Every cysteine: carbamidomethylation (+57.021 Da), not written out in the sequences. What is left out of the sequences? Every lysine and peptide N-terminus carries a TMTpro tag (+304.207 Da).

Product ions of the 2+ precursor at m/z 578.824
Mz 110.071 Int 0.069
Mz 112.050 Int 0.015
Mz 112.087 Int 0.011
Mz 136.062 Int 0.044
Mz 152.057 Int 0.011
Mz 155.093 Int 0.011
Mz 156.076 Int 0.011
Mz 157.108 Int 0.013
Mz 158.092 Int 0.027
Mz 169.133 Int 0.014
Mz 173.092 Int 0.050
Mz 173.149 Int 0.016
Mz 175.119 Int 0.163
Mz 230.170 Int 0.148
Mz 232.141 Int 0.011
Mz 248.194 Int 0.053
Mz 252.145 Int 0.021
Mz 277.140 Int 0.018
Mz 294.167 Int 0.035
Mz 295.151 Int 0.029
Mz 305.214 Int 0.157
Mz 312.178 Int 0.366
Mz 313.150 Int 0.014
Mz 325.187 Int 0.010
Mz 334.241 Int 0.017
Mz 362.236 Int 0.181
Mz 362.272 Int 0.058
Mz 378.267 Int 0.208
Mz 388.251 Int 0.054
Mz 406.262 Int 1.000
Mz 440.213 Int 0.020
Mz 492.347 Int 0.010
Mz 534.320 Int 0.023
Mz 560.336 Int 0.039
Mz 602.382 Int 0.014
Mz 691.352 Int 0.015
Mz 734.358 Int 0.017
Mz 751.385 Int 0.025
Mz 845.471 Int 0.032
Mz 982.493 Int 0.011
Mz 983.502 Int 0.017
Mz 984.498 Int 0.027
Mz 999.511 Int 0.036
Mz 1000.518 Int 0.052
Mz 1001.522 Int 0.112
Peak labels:
  110.071 immonium H
  112.087 immonium R-17
  157.108 y1-18
  158.092 y1-17
  175.119 y1
  294.167 y2-18
  295.151 y2-17
  305.214 cleaved tag
  312.178 y2
  325.187 internal-PVQ
  378.267 a1
  406.262 b1
  440.213 internal-PVQD
  602.382 b3
  734.358 y6-17
  751.385 y6
  845.471 b5
Sequence: TPVQDHR [0.95]
Modifications: only the fixed ones
Chemical formula: C43[13C]7H82N14[15N]2O15
Cleavages seen: 4 of 6
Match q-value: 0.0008
Protein match: Microtubule-associated protein 1B (MAP1B, P46821)
Residues: 1633-1639
Taxon: Homo sapiens
Neutral mass: 1155.633 Da

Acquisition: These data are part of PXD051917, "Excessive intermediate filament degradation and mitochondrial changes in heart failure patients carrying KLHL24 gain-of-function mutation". The sample material stems from Homo sapiens. Protease for the digest: trypsin. Spectra from Orbitrap Exploris 480, fragmentation method HCD.